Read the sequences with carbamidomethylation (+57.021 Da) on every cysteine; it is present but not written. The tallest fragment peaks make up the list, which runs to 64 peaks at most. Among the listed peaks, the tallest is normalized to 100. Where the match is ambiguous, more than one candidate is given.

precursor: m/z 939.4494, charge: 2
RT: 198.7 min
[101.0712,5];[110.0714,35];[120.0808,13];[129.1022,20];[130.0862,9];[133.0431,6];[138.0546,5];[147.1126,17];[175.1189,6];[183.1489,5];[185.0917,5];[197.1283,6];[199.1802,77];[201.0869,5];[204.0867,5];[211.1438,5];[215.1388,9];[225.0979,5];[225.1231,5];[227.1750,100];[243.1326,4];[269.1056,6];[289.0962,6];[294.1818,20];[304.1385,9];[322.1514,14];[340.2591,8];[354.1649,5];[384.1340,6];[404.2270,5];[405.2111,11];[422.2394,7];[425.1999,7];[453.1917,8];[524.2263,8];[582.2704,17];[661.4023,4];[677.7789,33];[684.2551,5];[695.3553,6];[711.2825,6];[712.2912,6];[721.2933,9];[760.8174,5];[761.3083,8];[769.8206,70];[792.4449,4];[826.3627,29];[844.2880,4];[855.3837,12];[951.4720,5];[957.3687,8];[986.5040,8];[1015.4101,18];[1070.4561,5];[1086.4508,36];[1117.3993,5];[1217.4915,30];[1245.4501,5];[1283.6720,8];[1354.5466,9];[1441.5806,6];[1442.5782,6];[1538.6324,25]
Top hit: LILPSHMACCLCQFK
Posterior probability: 0.99
Other contenders: n/a
PTMs: only the fixed ones
Elemental formula: C81H132N22O21S4
Calculated monoisotopic mass: 1876.8820 Da
Mass error: +1.2 ppm
Explained intensity: 86%
Residues the ladder does not order: none
Interpreted peaks: [(227.1750, "b(2)"), (199.1802, "a(2)"), (769.8206, "y(12)^2"), (1086.4508, "y(8)"), (110.0714, "Imm-H"), (677.7789, "y(10)^2"), (1217.4915, "y(9)"), (826.3627, "y(13)^2"), (1538.6324, "y(12)"), (129.1022, "y(1)-H2O"), (294.1818, "y(2)"), (1015.4101, "y(7)"), (582.2704, "y(4)"), (147.1126, "y(1)"), (322.1514, "int PSH"), (120.0808, "Imm-F"), (855.3837, "y(6)"), (405.2111, "y(3)-NH3"), (130.0862, "y(1)-NH3"), (721.2933, "y(11)^2"), (304.1385, "int PSH-H2O"), (1354.5466, "y(10)"), (453.1917, "int PSHM"), (524.2263, "int PSHMA"), (340.2591, "b(3)"), (761.3083, "y(12)-NH3^2"), (422.2394, "y(3)"), (289.0962, "int CQ"), (269.1056, "int HM"), (1442.5782, "y(11) M+1"), (133.0431, "Imm-C(cam)"), (1441.5806, "y(11)"), (712.2912, "y(11)-H2O^2"), (695.3553, "y(5)"), (101.0712, "Imm-Q"), (404.2270, "y(3)-H2O"), (183.1489, "int LP-CO"), (225.0979, "int SH"), (760.8174, "y(12)-H2O^2"), (185.0917, "int PS"), (211.1438, "int LP"), (684.2551, "int PSHMAC"), (792.4449, "b(7)"), (661.4023, "b(6)")]

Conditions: Organism(s): Homo sapiens. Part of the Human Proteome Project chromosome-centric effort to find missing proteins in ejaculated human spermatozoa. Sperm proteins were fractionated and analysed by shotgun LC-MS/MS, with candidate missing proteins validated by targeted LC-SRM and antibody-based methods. Sample conditions: material: ejaculated spermatozoa. Proteolysis was carried out with trypsin. Fragmentation was done with HCD.